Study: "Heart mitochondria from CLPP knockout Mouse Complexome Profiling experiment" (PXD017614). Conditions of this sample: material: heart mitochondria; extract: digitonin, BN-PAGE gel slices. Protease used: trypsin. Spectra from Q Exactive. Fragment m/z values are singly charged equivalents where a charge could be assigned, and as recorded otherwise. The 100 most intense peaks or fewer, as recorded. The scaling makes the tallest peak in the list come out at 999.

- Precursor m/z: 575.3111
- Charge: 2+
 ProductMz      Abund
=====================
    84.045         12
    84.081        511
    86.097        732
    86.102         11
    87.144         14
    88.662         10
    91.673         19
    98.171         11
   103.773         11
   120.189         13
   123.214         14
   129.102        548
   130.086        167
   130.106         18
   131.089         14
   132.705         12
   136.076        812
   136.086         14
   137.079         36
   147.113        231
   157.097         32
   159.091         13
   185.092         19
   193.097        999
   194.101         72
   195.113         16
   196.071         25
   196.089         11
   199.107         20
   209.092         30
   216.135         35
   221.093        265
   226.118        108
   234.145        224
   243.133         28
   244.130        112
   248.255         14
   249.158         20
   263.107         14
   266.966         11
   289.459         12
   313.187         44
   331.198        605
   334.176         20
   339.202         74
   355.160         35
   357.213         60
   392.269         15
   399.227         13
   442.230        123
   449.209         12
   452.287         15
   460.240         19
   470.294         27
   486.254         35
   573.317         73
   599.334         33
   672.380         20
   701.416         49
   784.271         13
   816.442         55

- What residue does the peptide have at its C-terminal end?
  It is lysine (K).

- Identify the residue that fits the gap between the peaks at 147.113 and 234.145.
  Subtraction gives 87.032, which matches the residue mass of serine (S) (87.032).

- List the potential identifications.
  GYLDKLEPSK
Posterior probability: 99%

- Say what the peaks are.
  193.10: a2, 136.08: immonium Y, 86.10: immonium L/I, 331.20: y3, 129.10: y1-H2O, 84.08: immonium K-NH3, 221.09: b2, 147.11: y1, 234.15: y2, 130.09: y1-NH3, 442.23: y4-H2O, 244.13: int DK, 573.32: y5, 194.10: a2 iso1, 357.21: int LDK, 816.44: y7, 701.42: y6, 313.19: y3-H2O, 137.08: immonium Y iso1, 216.14: y2-H2O, 486.25: int DKLE, 157.10: int PS-CO, 243.13: int LE, 470.29: int LDKL, 334.18: b3, 672.38: b6-H2O, 185.09: int PS, 460.24: y4, 130.11: y1-H2O iso1, 131.09: y1-NH3 iso1, 449.21: b4, 84.05: immonium E-H2O